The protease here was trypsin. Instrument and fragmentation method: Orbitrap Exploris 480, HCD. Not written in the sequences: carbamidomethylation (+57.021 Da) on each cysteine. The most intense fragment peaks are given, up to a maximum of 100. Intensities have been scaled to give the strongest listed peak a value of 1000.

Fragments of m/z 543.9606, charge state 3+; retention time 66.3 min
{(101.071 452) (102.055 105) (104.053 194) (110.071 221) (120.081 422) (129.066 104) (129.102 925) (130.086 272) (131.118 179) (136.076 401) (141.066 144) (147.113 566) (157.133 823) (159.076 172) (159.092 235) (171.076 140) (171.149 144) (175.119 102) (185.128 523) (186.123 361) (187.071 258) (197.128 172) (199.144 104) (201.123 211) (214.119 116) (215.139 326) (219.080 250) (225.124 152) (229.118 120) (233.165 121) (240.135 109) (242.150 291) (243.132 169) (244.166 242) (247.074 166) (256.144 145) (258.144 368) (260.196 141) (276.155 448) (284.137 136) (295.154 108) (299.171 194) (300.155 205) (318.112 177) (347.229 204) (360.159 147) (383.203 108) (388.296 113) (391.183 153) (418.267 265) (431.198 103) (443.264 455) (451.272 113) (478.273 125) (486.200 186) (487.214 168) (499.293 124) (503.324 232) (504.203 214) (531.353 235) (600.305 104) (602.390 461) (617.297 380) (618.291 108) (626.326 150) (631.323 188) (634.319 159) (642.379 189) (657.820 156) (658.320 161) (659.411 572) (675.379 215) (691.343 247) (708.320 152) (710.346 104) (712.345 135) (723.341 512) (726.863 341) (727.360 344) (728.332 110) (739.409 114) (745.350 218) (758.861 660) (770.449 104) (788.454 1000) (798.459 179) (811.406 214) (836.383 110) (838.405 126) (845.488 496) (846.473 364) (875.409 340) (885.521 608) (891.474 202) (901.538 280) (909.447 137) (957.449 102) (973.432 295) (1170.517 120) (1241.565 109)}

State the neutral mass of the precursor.
A neutral mass of 1628.860 Da follows from (m/z − 1.00728) × 3.

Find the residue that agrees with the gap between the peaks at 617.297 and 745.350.
The observed gap, 128.053, agrees with the residue mass of glutamine (Q), 128.059.

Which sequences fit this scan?
DMKEIQPWVDKIK [99%]

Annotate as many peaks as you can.
101.071 is Q immonium; 102.055 is E immonium; 104.053 is M immonium; 129.102 is y1-H2O; 130.086 is y1-NH3; 147.113 is y1; 159.092 is W immonium; 219.080 is a2; 247.074 is b2; 260.196 is y2; 388.296 is y3; 443.264 is y7^2+; 486.200 is b4-H2O; 503.324 is y4; 504.203 is b4; 602.390 is y5; 617.297 is b5; 626.326 is int(PWVDK); 728.332 is b6-NH3; 739.409 is int(PWVDKI); 745.350 is b6; 770.449 is y6-H2O; 788.454 is y6; 885.521 is y7
Likely interfering peptide: IAMDLLHQGM[Oxidation]IDEK, charge 3, m/z 543.94; its peaks: 185.128 is b2; 276.155 is y2; 391.183 is y3; 431.198 is b4; 708.320 is y6; 836.383 is y7